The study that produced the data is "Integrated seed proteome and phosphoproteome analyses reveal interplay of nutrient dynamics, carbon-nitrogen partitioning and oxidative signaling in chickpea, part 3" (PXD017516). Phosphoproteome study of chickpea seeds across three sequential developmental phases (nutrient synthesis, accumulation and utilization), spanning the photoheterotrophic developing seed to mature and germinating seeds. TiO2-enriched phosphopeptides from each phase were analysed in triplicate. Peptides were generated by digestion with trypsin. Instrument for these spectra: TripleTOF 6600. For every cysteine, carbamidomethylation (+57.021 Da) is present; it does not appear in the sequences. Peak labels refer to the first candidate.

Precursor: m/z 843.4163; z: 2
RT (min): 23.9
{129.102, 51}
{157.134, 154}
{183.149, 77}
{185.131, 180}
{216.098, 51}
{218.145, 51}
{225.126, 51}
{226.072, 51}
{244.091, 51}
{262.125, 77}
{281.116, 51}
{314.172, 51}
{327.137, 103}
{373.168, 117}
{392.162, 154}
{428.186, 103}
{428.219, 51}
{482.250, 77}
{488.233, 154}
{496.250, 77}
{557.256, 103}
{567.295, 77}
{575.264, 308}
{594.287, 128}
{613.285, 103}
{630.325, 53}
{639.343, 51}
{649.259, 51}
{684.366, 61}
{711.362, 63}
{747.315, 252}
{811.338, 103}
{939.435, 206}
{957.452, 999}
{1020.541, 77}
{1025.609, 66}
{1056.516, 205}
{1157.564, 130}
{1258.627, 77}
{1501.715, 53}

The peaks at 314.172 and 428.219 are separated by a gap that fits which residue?
Gap of 114.047 observed, consistent with residue mass 114.043 for asparagine (N).

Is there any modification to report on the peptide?
No, there is none to report.

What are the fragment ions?
y1-H2O+ 129.102
a2+ 157.134
b2+ 185.131
int(NT) 216.098
int(EN) 244.091
b3+ 314.172
y3-H2O+ 373.168
b4+ 428.219
y4+ 488.233
y5-H2O+ 557.256
y5+ 575.264
b6-NH3+ 613.285
b7-H2O+ 711.362
y7+ 747.315
y9-H2O+ 939.435
y9+ 957.452
y10+ 1056.516
y11+ 1157.564
y12+ 1258.627
y14+ 1501.715

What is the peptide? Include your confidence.
ALENTTVPIGDSPEDK
Reliability: very high

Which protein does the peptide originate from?
Tripeptidyl-peptidase 2 (LOC101494371, A0A1S2XZX7), residues 621 to 636.

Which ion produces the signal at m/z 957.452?
m/z 957.452 represents y9+, namely the last 9 residues (PIGDSPEDK), charge 1+.